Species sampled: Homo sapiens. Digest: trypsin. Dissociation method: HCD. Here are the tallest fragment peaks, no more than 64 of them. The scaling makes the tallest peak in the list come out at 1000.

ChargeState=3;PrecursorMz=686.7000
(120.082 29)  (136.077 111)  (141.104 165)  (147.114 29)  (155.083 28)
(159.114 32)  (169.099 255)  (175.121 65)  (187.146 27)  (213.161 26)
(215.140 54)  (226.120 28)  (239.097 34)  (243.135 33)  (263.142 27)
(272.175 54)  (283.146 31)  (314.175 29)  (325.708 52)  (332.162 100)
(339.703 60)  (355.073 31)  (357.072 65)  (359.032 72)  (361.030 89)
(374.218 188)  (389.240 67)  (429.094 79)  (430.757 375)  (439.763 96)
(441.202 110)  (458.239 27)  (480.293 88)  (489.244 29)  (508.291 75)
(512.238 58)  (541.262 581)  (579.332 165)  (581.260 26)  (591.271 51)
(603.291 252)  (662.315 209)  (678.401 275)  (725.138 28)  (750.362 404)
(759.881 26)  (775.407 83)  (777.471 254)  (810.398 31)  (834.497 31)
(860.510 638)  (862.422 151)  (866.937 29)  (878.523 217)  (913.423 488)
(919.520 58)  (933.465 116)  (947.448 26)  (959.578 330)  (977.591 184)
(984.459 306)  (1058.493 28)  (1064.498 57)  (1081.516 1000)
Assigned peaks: 175.121 = y_1, 374.218 = y_3, 489.244 = y_4, 603.291 = y_5, 750.362 = y_6, 913.423 = y_7, 984.459 = y_8, 1081.516 = y_9, 541.262 = y_9^2, 508.291 = b_4, 579.332 = b_5, 678.401 = b_6, 339.703 = b_6^2, 777.471 = b_7, 389.240 = b_7^2, 878.523 = b_8, 439.763 = b_8^2, 977.591 = b_9, 1064.498 = y_9-NH3, 860.510 = b_8-H2O, 430.757 = b_8-H2O^2, 959.578 = b_9-H2O, 480.293 = b_9-H2O^2, 141.104 = int(PA-CO), 169.099 = int(PA), 332.162 = int(PAY), 120.082 = immonium F, 136.077 = immonium Y
Candidate sequences:
1) (+42.01)-KVTHAVVTVPAYFNDAQR - 98%
Modified residues: acetylation on the N-terminus; Chemical formula: C93H144N26O27; Calculated monoisotopic mass: 2057.0694 Da; Error: +4.2 ppm; Protein match: Endoplasmic reticulum chaperone BiP (HSPA5, P11021); Species: Homo sapiens; Stretches of unproven order: K1-H4, A16-Q17